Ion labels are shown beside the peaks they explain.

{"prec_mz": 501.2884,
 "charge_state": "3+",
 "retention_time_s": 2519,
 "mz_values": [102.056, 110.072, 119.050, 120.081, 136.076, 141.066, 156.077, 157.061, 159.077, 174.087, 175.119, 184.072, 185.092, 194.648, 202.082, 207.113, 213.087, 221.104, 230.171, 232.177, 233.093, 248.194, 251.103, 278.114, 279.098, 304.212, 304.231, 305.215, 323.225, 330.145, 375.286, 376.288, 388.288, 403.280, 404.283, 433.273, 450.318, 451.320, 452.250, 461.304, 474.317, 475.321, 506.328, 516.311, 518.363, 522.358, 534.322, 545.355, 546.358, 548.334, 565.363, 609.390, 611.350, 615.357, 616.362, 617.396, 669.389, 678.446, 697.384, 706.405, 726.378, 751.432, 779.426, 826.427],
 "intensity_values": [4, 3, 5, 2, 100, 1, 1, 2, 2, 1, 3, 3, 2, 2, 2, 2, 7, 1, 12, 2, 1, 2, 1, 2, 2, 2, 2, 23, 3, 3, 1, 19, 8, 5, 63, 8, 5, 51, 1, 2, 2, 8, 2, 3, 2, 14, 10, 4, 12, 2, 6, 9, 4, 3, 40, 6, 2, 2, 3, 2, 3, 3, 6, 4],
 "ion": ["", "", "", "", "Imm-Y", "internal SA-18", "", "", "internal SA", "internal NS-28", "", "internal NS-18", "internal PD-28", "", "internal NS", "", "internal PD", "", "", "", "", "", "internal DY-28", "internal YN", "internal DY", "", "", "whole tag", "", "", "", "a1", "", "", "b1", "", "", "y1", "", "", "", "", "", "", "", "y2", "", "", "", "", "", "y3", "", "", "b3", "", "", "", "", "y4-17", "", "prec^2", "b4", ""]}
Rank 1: [+304.2071]-VPDYNSAK[+304.2071] [98%]
PTMs: a TMTpro tag on the N-terminus and a TMTpro tag on K8
Molecular formula: C55[13C]14H110N12[15N]4O20
Monoisotopic mass: 1500.8433 Da
Bond coverage: 6 of 7
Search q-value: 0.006
Precursor neutral mass: 1500.843 Da

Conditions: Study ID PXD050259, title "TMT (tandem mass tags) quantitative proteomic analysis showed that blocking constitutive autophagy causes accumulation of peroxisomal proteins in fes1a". The sample is from Arabidopsis thaliana. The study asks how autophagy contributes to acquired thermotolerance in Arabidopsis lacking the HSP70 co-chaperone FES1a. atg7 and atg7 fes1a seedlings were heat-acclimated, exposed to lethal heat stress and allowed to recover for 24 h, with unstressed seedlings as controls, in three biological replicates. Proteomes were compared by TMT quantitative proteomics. Experimental condition: material: seedlings; medium: MS solid medium. Peptides were generated by digestion with trypsin. Fragmentation by HCD; spectra measured on Q Exactive HF.